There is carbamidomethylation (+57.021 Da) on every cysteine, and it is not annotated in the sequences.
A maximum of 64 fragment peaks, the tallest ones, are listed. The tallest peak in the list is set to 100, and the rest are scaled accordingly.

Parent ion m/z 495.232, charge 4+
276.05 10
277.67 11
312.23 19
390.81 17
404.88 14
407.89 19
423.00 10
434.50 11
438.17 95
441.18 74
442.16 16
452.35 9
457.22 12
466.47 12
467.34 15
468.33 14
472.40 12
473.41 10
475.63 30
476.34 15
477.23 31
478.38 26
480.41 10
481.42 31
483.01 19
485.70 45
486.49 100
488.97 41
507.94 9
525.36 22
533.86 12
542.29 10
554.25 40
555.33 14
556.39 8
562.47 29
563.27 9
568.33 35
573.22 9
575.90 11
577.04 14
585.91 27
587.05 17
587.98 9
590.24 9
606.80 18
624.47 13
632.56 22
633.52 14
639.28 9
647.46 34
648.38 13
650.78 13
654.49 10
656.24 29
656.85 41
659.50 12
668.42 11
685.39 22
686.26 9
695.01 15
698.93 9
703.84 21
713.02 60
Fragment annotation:
  312.23 y2
  404.88 b7(2+) or b3
  441.18 y3
  442.16 y3 iso1
  542.29 y9(2+)
  554.25 y4
  555.33 y4 iso1
  585.91 y10(2+)
  656.24 b12(2+)
  659.50 y11(2+)
  695.01 y12(2+)
  713.02 b13(2+)
Possible peptides:
  DECGKAFSQSSNLIEHR [confident]
Modifications: only the fixed ones
Calculated monoisotopic mass: 1976.9010 Da
Cleavage: one end was not made by the enzyme
Order not fixed by the main ion series: D1-K5, Q9-N12, H16-R17

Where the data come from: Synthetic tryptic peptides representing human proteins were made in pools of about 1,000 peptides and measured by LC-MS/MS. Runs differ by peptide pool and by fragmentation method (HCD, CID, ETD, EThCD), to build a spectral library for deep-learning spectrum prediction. Conditions of this sample: run type: standard; material: synthetic tryptic peptide pool. Peptides were fragmented with CID and the spectra were recorded on Orbitrap Fusion ETD. Fragment masses are of low resolution, good to about 0.5 m/z. Source: synthetic peptides.